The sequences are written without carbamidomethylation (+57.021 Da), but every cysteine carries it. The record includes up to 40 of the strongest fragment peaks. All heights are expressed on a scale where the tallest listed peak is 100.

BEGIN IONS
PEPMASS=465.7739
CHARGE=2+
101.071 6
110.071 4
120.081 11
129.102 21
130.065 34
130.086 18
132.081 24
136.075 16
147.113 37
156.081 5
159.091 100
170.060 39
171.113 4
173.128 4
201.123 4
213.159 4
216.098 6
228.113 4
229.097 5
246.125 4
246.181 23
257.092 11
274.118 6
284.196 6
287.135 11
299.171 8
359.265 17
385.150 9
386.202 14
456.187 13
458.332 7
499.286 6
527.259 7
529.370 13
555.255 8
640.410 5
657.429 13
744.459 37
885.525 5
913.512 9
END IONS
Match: WSQAVIVK
Confidence: secure
Close rivals: none in contention
Mods: none
Molecular formula: C44H71N11O11
Calculated monoisotopic mass: 929.5335 Da
Precursor error: -0.2 ppm
Backbone bonds with an ion: 7 of 7
Order taken from the database: none
Explained peaks: Q immonium at 101.071 | y1-18 at 129.102 | y1-17 at 130.086 | y1 at 147.113 | W immonium at 159.091 | int(AV) at 171.113 | int(VI) at 213.159 | int(SQ) at 216.098 | a2 at 246.125 | y2 at 246.181 | b2 at 274.118 | int(AVI) at 284.196 | int(SQA) at 287.135 | int(QAV) at 299.171 | y3 at 359.265 | b3-17 at 385.150 | int(SQAV) at 386.202 | b4-17 at 456.187 | y4 at 458.332 | y5 at 529.370 | b5-17 at 555.255 | y6 at 657.429 | y7 at 744.459

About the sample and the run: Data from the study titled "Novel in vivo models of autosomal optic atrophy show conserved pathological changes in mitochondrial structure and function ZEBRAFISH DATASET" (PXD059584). Sample species: Danio rerio. Proteins were subjected to digestion with trypsin. Instrument used: Q Exactive. Fragment m/z values are singly charged equivalents where a charge could be assigned, and as recorded otherwise.